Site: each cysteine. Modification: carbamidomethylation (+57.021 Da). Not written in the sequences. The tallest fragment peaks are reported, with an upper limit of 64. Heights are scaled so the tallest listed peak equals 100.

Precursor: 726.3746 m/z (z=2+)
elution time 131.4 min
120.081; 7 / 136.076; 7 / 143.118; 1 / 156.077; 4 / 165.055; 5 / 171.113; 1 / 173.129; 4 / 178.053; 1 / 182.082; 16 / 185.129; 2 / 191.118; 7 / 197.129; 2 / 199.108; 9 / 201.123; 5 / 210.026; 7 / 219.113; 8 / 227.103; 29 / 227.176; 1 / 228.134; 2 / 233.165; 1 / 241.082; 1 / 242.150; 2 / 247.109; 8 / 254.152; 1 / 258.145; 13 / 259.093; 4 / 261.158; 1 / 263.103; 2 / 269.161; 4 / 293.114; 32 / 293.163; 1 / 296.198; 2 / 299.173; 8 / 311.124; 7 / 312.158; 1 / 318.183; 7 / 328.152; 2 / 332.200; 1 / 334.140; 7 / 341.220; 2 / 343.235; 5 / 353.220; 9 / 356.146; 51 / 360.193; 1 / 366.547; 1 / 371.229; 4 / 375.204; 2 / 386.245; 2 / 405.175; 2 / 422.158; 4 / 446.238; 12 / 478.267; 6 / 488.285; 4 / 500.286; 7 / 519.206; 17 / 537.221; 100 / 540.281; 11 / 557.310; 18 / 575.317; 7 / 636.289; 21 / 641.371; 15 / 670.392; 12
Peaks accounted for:
* 120.081 = F immonium
* 136.076 = Y immonium
* 143.118 = LG-CO internal
* 171.113 = LG internal
* 173.129 = a2+
* 182.082 = y1+
* 197.129 = VP internal
* 199.108 = PE-CO internal
* 201.123 = b2+
* 227.103 = PE internal
* 228.134 = QV internal
* 233.165 = LF-CO internal
* 241.082 = EE-H2O internal
* 242.150 = LQ internal
* 258.145 = b3+
* 259.093 = EE internal
* 261.158 = LF internal
* 293.114 = y2-H2O+
* 299.173 = GLQ internal
* 311.124 = y2+
* 318.183 = GLF internal
* 341.220 = LQV internal
* 343.235 = a4+
* 353.220 = b4-H2O+
* 356.146 = PEE internal
* 371.229 = b4+
* 375.204 = GLFG internal
* 422.158 = y3-H2O+
* 446.238 = FGLQ internal
* 500.286 = b5-H2O+
* 519.206 = y4-H2O+
* 537.221 = y4+
* 557.310 = b6-H2O+
* 575.317 = b6+
* 636.289 = y5+
* 670.392 = b7-H2O+
Sequence: SLGLFGLQVPEEY 99%
Calculated mass: 1450.7344 Da
Error: +0.2 ppm
Matched intensity: 80%
Backbone bonds with an ion: 8 of 12
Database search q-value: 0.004
Precursor neutral mass: 1450.735 Da
Order not shown by the fragments: S1-L2, F5-G6, L7-Q8, P10-E11

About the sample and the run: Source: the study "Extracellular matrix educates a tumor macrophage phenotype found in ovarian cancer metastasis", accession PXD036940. Taxon: Homo sapiens. Protein digestion was performed with trypsin. Acquisition was done on Q Exactive.